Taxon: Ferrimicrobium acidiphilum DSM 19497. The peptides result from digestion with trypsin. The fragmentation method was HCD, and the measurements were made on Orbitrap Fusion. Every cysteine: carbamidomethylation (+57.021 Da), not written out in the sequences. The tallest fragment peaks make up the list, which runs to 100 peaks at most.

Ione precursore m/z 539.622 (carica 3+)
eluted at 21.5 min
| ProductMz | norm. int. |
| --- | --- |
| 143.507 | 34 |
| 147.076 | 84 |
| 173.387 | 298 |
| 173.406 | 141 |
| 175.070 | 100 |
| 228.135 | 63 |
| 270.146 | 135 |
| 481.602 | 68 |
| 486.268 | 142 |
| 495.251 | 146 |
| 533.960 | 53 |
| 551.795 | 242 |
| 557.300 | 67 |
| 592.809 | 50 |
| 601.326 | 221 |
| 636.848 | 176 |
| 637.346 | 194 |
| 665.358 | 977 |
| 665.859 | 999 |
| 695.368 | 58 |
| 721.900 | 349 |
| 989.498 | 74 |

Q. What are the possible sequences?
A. SSLGAVLSAHHAPGNAK (confidence 0.99)

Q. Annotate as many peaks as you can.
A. 147.076 [a2]; 175.070 [b2]; 228.135 [internal GAV]; 270.146 [b3-H2O]; 481.602 [y15^3]; 486.268 [y5]; 495.251 [y10^2]; 551.795 [y11^2]; 557.300 [y6]; 592.809 [y12-NH3^2]; 601.326 [y12^2]; 636.848 [y13^2]; 637.346 [y13^2 iso1]; 665.358 [y14^2]; 665.859 [y14^2 iso1]; 721.900 [y15^2]; 989.498 [y10]